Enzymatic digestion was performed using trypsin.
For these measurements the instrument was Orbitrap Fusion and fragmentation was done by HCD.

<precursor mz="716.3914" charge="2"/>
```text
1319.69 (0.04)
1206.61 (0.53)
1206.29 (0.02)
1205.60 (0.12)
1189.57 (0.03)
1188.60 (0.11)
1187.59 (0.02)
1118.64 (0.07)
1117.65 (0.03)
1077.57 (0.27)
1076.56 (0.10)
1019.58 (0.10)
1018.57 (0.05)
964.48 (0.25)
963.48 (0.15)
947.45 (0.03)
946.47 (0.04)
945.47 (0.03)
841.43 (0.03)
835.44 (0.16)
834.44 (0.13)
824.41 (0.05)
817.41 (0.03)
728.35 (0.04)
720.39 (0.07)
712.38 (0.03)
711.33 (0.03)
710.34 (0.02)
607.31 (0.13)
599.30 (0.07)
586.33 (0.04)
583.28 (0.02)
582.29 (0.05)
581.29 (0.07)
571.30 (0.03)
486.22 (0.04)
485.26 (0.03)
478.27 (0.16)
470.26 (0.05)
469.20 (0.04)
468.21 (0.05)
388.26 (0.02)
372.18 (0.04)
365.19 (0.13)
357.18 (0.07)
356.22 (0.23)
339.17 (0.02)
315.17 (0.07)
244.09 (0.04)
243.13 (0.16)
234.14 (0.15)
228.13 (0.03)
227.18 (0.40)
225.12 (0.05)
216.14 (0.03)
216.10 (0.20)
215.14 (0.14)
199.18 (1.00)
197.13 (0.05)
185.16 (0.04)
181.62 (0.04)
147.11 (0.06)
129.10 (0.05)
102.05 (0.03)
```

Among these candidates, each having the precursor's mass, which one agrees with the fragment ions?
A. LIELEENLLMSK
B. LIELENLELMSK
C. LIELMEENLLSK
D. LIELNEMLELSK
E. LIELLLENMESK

Best fit: B
Looking at matched b and y ions, we get 11 for A, 13 for B, 7 for C, 9 for D and 7 for E.

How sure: 99%
Peak annotations: 147.11 y1+, 234.14 y2+, 365.19 y3+, 478.27 y4+, 607.31 y5+, 720.39 y6+, 834.44 y7+, 963.48 y8+, 1076.56 y9+, 1205.60 y10+, 227.18 b2+, 356.22 b3+, 712.38 b6+, 129.10 y1-H2O+, 817.41 y7-NH3+, 945.47 y8-H2O+, 1187.59 y10-H2O+, 199.18 a2+, 215.14 IE-CO internal, 216.10 EN-CO internal, 225.12 IE-H2O internal, 228.13 NL internal, 243.13 IE internal, 244.09 EN internal, 339.17 LEN-H2O internal, 357.18 LEN internal, 372.18 ELE internal, 470.26 LENL internal, 485.26 IELE internal, 486.22 ELEN internal, 102.05 imm(E)